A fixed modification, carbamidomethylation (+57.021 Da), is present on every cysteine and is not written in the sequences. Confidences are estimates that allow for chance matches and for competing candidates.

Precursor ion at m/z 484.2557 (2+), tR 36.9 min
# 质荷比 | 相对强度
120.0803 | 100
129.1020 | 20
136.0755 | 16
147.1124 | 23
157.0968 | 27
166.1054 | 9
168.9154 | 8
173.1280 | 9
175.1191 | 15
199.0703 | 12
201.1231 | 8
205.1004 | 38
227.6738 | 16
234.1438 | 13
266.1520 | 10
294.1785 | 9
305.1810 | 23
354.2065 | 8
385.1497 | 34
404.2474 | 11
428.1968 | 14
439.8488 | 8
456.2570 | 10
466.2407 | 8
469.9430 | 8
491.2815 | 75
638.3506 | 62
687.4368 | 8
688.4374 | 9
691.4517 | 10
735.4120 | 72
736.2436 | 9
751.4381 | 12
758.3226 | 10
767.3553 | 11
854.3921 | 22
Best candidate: ESLFSVASK - 0.99
Modified residues: none
Calculated monoisotopic mass: 966.5022 Da
Precursor mass error: -5.5 ppm
Matched intensity: 49%
Bond coverage: 7 of 8
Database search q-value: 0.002
Protein: Nesprin-1 (SYNE1, Q8NF91)
Taxon: Homo sapiens
Order not fixed by the main ion series: E1-S2
Fragment annotation: y1 (147.1124); y2 (234.1438); y3 (305.1810); y4 (404.2474); y5 (491.2815); y6 (638.3506); y7 (751.4381); y1-H2O (129.1020); b2-H2O (199.0703); internal SL-CO (173.1280); internal SL (201.1231); F immonium (120.0803)

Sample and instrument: Species of origin: Homo sapiens. The sample: material: colon biopsy tissue; clinical group: severe ulcerative colitis; treatment: none (no infliximab history). Protease: trypsin. Tandem mass spectra were obtained on Orbitrap Exploris 480 by means of HCD fragmentation.